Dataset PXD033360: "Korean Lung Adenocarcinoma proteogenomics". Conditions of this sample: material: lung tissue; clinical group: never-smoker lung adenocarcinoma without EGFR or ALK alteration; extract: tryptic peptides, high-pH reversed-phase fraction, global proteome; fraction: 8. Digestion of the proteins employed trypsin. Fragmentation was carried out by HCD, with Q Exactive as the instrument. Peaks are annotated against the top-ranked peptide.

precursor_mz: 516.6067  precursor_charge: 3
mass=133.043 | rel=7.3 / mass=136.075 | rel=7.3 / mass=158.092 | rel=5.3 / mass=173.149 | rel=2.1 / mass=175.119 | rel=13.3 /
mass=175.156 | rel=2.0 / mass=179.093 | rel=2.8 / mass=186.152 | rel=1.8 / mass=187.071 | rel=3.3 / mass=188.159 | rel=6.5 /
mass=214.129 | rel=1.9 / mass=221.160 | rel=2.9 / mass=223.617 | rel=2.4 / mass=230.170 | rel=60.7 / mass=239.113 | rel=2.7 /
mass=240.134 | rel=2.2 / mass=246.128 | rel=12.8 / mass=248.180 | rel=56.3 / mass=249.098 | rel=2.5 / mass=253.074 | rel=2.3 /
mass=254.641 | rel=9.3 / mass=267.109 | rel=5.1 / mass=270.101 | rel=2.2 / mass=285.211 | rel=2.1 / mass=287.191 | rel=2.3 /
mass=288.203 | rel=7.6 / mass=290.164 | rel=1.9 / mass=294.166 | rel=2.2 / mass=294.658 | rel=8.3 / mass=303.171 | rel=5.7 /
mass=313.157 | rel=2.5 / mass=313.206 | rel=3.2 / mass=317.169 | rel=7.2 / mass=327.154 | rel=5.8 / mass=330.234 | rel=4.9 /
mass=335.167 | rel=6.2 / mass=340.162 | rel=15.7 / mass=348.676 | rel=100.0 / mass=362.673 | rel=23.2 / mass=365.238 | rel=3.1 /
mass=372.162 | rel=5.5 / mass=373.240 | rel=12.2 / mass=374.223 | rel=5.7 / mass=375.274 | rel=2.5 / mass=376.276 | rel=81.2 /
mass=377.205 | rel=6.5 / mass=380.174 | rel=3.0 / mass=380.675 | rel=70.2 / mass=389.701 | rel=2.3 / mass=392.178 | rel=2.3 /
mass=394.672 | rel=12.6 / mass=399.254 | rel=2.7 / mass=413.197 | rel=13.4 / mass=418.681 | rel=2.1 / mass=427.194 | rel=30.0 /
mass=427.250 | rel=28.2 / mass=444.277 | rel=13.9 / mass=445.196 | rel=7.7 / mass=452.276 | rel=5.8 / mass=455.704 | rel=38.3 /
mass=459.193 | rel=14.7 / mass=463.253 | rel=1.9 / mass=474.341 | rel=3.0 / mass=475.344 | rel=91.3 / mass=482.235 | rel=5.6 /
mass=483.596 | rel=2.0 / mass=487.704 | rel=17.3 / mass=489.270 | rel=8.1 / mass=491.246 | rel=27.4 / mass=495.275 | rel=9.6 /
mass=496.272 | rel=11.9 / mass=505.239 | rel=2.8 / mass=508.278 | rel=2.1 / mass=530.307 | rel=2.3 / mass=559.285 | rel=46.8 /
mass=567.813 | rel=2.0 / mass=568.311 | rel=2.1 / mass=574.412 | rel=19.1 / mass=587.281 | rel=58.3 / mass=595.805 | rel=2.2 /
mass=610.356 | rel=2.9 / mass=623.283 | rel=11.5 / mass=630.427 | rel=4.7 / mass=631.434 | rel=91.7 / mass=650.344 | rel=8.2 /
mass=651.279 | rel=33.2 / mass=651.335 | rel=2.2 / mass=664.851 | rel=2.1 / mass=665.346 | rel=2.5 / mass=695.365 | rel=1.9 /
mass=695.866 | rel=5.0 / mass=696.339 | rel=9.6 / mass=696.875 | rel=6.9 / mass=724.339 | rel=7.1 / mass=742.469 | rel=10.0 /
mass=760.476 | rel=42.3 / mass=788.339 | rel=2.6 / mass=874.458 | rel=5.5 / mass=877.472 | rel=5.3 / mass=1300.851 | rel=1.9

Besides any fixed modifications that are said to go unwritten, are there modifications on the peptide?
Reportable modification: yes; a TMT 6/10/11-plex tag on the N-terminus, oxidation on M1, carbamidomethylation on C3 and a TMT 6/10/11-plex tag on K9.

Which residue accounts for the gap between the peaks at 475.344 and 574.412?
That is a gap of 99.068, so it matches valine (V) (residue mass 99.068).

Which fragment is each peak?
{"y1": 376.276, "y2": 475.344, "y3": 574.412, "y4": 631.434, "y5": 760.476, "b1": 377.205, "b2": 491.246, "b3": 651.279, "b4": 788.339, "b4 2+": 394.672, "b5 2+": 459.193, "b6 2+": 487.704, "y5-H2O": 742.469, "b2-CH4SO": 427.250, "b3-CH4SO": 587.281, "b4-CH4SO": 724.339, "a2": 463.253, "a3": 623.283, "p-CH4SO 3+": 495.275, "Imm-C(cam)": 133.043, "whole tag": 230.170}

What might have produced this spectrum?
(tmt)-M(ox)NC(cam)HEGVVK(tmt)
Certainty: 99%

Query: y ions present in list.
y1, y2, y3, y4 and y5.